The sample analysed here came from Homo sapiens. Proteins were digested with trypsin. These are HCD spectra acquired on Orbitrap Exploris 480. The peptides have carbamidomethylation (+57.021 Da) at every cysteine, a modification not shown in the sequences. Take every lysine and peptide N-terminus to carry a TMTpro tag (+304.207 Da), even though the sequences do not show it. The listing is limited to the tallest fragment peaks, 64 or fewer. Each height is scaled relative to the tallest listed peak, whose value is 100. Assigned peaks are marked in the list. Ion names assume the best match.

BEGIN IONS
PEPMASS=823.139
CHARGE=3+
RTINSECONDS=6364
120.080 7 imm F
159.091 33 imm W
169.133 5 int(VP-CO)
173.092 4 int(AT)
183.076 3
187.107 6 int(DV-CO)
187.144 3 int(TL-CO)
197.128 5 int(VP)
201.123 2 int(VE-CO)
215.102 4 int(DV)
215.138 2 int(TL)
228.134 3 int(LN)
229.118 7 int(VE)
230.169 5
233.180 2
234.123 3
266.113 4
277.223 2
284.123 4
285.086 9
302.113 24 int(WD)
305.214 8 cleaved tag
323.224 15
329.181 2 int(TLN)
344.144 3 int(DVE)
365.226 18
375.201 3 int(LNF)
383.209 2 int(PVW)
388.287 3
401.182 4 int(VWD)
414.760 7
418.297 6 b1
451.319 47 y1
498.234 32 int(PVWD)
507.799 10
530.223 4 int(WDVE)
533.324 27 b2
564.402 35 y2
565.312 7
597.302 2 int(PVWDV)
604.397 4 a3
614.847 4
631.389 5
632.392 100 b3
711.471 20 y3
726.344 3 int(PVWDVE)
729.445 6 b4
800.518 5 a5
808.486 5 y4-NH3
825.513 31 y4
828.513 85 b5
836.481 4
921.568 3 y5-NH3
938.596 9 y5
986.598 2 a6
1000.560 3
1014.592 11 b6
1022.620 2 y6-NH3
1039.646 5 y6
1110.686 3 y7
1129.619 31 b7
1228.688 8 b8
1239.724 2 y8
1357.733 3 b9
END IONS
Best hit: LDVPVWDVEATLNFLK 99%
Mods: only the fixed ones; Chemical formula: C104[13C]14H185N21[15N]4O31; Backbone bonds with an ion: 15 of 15; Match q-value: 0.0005; Source protein: Sulfhydryl oxidase 1 (QSOX1, O00391); Neutral mass: 2466.395 Da; Residues the ladder does not order: none